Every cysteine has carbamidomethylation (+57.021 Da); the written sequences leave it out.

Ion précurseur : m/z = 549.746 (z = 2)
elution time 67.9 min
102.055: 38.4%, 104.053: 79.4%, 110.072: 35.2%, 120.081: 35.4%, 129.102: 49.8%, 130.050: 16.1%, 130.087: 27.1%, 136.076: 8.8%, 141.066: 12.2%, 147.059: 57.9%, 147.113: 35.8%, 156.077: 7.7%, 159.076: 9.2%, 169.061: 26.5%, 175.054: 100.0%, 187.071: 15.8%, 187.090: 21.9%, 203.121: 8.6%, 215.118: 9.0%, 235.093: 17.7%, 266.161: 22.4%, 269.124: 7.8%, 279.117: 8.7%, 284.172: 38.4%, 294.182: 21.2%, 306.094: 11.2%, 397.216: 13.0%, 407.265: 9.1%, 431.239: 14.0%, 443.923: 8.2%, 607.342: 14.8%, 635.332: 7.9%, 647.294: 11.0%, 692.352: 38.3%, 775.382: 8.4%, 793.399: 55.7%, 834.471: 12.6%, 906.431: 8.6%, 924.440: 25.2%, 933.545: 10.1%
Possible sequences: {"[Carbamyl]-MMTGGFFHK": 0.99}
Modified residues: carbamylation on the N-terminus
Elemental formula: C49H71N13O12S2
Protein match: 4-aminobutyrate aminotransferase, mitochondrial (ABAT, P80404)
Residues: 359-367
Labelled peaks: 175.054 [b1+], 104.053 [imm M], 147.059 [a1+], 793.399 [y7+], 129.102 [y1-H2O+], 284.172 [y2+], 692.352 [y6+], 147.113 [y1+], 120.081 [imm F], 110.072 [imm H], 130.087 [y1-NH3+], 924.440 [y8+], 266.161 [y2-H2O+], 431.239 [y3+], 141.066 [internal-TG-H2O], 306.094 [b2+], 159.076 [internal-TG], 906.431 [y8-H2O+], 775.382 [y7-H2O+], 635.332 [y5+]
Likely co-fragmented peptide: EGEPGNKVNLAELFK, 3+, precursor 548.96. Ions: 187.071 [b2+], 294.182 [y2+], 407.265 [y3+], 607.342 [y5+], 834.471 [y7+], 933.545 [y8+]

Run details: The sample originates from Homo sapiens. Sample details: material: liver tissue; method: LC-MS/MS, Q Exactive HF. The proteins were cleaved with trypsin. These are HCD spectra.